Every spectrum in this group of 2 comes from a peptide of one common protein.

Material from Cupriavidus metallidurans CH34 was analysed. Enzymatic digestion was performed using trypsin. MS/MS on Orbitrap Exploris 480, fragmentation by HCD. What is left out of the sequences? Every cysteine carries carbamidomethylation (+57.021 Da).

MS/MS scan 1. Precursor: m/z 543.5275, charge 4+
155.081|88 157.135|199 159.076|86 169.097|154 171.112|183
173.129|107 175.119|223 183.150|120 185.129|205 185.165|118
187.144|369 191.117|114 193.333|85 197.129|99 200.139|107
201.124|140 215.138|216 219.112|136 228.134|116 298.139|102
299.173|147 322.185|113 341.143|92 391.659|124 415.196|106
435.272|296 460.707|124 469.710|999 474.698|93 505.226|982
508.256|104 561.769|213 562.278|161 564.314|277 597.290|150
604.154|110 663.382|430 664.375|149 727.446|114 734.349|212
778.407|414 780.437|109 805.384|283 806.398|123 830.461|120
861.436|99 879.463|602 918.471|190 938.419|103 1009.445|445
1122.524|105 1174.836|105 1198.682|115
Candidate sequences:
1. HGYHGETVGALAVTDVEIFR - 99%
Peak identities:
y1: 175.119
y2: 322.185
y3: 435.272
y4: 564.314
y5: 663.382
y6: 778.407
y7: 879.463
b6++: 341.143
b7++: 391.659
b9: 938.419
b9++: 469.710
b10: 1009.445
b10++: 505.226
b11: 1122.524
b11++: 561.769
b12++: 597.290
y7-H2O: 861.436
b9-H2O++: 460.707
int(AL-CO): 157.135
int(AV): 171.112
int(TV-CO): 173.129
int(AL): 185.129
int(TV): 201.124
int(VGA): 228.134

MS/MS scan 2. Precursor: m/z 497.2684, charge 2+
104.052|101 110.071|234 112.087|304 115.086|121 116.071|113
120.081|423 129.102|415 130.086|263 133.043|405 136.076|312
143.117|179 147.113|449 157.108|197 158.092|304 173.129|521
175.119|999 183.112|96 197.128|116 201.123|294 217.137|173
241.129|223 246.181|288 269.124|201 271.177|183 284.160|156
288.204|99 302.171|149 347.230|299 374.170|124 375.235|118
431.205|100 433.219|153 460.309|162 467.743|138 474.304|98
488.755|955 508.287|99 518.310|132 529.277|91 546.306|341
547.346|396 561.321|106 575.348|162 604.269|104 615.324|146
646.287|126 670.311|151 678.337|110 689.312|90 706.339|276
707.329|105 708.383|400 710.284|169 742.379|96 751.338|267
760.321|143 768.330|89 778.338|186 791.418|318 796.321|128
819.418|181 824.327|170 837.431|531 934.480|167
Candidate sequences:
1. REFICLR - 99%
Peak identities:
y1: 175.119
y2: 288.204
y4: 561.321
y5: 708.383
y6: 837.431
b3: 433.219
b4: 546.306
b5: 706.339
b6: 819.418
y1-H2O: 157.108
y1-NH3: 158.092
y2-NH3: 271.177
y3-NH3: 431.205
b2-NH3: 269.124
b4-NH3: 529.277
b5-NH3: 689.312
a4: 518.310
a5: 678.337
precursor-NH3++: 488.755
imm. R-NH3: 112.087
imm. F: 120.081
imm. C(cam): 133.043

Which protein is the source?
Adenosylmethionine-8-amino-7-oxononanoate aminotransferase (bioA, Q1LS76).

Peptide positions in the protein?
REFICLR (170-176), HGYHGETVGALAVTDVEIFR (177-196).

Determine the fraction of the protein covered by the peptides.
Covered residues: 27/488 (6%).